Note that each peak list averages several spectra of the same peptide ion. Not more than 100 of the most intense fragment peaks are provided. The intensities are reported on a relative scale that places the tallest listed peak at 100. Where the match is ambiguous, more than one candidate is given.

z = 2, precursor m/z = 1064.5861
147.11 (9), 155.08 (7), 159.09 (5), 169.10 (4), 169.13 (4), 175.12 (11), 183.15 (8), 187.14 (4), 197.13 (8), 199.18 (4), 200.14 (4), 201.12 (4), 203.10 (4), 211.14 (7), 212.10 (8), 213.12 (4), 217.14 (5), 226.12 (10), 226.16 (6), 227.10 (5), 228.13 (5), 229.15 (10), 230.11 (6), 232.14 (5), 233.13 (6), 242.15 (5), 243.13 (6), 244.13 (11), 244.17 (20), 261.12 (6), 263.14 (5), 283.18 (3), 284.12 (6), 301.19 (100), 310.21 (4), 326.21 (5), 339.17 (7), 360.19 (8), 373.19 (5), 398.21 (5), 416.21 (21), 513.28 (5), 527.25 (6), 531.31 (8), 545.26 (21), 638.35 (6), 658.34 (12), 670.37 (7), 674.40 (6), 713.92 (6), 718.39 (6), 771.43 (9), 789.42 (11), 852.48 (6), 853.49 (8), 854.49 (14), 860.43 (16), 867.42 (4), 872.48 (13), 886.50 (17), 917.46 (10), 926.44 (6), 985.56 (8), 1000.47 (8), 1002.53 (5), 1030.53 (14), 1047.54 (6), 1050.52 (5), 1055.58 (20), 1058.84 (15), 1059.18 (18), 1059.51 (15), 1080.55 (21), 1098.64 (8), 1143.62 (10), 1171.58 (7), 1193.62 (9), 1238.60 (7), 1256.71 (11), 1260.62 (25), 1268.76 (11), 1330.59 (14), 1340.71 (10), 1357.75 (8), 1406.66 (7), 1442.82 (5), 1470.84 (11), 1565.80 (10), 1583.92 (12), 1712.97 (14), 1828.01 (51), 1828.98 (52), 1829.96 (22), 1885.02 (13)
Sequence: IQDRFAEGILLTLIEDGPK (confidence 99%)
Modified residues: none
Formula: C96H158N24O30
Matched intensity: 57%
Bonds covered: 14 of 18
Organism: Escherichia coli
Fragment ions:
  147.11 y1
  244.17 y2
  301.19 y3
  416.21 y4
  545.26 y5
  658.34 y6
  771.43 y7
  872.48 y8
  985.56 y9
  1098.64 y10
  1268.76 y12
  886.50 y16^2+
  242.15 b2
  513.28 b4
  860.43 b7
  1030.53 b9
  1143.62 b10
  1256.71 b11
  1357.75 b12
  1470.84 b13
  1583.92 b14
  1712.97 b15
  1828.01 b16
  1885.02 b17
  226.16 y2-H2O
  283.18 y3-H2O
  398.21 y4-H2O
  527.25 y5-H2O
  339.17 b3-H2O
  1340.71 b12-NH3
  670.37 b12-H2O^2+
  1002.53 a9
  1442.82 a13
  1055.58 precursor-H2O^2+
  155.08 int GP
  243.13 int IE
  1828.98 b16 isotope
  1829.96 b16 2nd isotope

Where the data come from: The specimen is from Escherichia coli. Tandem mass spectra were obtained by HCD.